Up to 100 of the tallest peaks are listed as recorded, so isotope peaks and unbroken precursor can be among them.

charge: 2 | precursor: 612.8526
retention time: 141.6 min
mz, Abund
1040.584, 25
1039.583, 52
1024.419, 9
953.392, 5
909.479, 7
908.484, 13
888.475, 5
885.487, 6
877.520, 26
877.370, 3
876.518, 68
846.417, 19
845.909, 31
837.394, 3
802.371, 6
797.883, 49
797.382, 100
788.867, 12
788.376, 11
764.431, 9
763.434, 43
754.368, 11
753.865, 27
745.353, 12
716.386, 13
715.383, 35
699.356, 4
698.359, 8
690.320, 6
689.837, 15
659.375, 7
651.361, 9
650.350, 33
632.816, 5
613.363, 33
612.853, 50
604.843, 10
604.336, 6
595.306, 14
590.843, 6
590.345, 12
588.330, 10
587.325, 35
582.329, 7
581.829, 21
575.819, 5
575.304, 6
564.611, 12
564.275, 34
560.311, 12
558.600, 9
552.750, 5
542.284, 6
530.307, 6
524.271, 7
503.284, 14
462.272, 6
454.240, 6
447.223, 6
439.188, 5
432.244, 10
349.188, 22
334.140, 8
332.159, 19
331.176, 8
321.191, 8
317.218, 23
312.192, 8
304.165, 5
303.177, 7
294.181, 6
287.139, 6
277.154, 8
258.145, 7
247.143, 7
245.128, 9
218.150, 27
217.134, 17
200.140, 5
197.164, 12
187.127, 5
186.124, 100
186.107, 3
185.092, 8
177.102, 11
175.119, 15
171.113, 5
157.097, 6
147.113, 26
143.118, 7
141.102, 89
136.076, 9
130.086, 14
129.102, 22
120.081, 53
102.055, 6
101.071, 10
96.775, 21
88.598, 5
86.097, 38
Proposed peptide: (cam)-KYLLFADVAK
Posterior probability: 0.80
Next best: K(cam)YLLFADVAK (prob. 0.10)
These differ only in where the modification sits.
Annotation for the leading candidate:
147.113 y1
218.150 y2
317.218 y3
432.244 y4
503.284 y5
650.350 y6
763.434 y7
876.518 y8
1039.583 y9
186.124 b1
349.188 b2
462.272 b3
908.484 b7
129.102 y1-H2O
130.086 y1-NH3
200.140 y2-H2O
331.176 b2-H2O
332.159 b2-NH3
321.191 a2
604.336 precursor-NH3++
612.853 precursor++
143.118 internal-VA-CO
171.113 internal-VA
277.154 internal-YL
334.140 internal-FAD
447.223 internal-LFAD
86.097 imm(L/I)
120.081 imm(F)
136.076 imm(Y)
187.127 b1 isotope
764.431 y7 isotope
877.520 y8 isotope
1040.584 y9 isotope

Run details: Recorded for this sample: organism: Synechococcus; treatment: cyanophage infection. For digestion, trypsin was used. For these measurements the instrument was Q Exactive and fragmentation was done by HCD.